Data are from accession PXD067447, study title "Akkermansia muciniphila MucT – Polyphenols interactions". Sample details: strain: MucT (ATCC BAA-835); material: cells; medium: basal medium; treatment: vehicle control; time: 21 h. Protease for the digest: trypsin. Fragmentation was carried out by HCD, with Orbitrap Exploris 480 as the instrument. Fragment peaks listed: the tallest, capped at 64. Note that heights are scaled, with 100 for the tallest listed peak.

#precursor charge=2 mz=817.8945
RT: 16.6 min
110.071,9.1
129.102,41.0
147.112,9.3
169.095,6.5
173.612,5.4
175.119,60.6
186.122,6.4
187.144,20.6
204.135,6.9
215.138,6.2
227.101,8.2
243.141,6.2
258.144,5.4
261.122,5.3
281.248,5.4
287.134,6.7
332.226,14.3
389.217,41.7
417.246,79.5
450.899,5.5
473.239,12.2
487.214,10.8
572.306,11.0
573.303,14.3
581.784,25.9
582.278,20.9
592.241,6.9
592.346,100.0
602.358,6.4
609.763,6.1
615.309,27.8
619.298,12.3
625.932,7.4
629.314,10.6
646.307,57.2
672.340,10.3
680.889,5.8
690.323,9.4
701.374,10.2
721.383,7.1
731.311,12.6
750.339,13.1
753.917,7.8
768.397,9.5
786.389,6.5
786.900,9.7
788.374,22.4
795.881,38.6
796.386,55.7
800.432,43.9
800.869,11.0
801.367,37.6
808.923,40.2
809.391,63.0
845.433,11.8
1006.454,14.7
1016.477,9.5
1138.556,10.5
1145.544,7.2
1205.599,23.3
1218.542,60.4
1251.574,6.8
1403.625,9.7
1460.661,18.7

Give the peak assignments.
y(3) = 417.25, precursor-17(2+) = 809.39, y(1) = 175.12, b(10) = 1218.54, y(10)(2+) = 646.31, y(9)(2+) = 581.78, a(2) = 187.14, b(12) = 1460.66, y(8) = 1006.45, y(6) = 750.34, y(5) = 619.30, b(5) = 629.31, y(11)-17 = 1403.63, b(8) = 1016.48, y(9)-17 = 1145.54, y(2)-17 = 287.13, b(2) = 215.14, b(10)(2+) = 609.76

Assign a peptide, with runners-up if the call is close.
TLEERQQMSDLER
Probability correct: 0.99